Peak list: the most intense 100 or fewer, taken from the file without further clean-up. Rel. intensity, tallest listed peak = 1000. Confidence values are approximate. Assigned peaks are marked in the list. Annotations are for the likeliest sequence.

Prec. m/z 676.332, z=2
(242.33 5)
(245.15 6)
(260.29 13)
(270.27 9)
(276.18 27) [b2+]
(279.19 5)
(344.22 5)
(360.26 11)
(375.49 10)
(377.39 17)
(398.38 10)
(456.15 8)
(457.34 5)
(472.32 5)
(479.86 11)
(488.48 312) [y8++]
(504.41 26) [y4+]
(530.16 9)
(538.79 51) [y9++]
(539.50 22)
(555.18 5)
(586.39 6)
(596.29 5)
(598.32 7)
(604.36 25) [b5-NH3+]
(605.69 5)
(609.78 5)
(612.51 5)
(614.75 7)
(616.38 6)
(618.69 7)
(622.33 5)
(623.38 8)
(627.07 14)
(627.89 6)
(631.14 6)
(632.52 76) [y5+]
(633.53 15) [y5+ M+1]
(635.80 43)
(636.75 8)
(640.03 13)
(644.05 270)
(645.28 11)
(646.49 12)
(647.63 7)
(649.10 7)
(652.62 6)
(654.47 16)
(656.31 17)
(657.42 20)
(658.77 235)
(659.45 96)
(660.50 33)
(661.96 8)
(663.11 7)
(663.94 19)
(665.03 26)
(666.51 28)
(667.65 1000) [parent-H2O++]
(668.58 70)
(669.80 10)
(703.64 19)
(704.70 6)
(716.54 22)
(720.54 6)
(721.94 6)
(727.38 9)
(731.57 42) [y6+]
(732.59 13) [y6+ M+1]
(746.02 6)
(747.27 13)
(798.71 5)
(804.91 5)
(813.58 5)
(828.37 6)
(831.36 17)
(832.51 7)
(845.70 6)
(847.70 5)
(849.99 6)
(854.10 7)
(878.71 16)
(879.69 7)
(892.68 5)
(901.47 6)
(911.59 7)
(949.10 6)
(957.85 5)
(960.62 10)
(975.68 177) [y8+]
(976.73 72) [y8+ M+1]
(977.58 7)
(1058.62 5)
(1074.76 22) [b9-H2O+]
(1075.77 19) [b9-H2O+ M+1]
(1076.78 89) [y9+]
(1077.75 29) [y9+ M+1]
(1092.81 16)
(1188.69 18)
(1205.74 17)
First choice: QFTPM(ox)VQEDLK, confident, 99%
Chemical formula: C59H94N14O20S
Theoretical neutral mass: 1350.6490 Da
Intensity explained: 57%
Bonds covered: 5 of 10
Neutral mass: 1350.649 Da
Order not fixed by the main ion series: Q1-F2, P4-M5, E8-K11

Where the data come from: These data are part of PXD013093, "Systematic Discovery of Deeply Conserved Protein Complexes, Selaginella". The sample derives from Selaginella moellendorffii. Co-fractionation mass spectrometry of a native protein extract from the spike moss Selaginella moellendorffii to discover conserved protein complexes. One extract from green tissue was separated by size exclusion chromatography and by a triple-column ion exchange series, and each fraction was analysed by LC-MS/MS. Recorded for this sample: run type: fraction series; material: green tissue; extract: native protein extract, size exclusion chromatography; fraction: SEC fraction 03. Digestion protease: trypsin. The mass spectrometer was Orbitrap Fusion Lumos. Fragment m/z values are accurate only to about 0.5.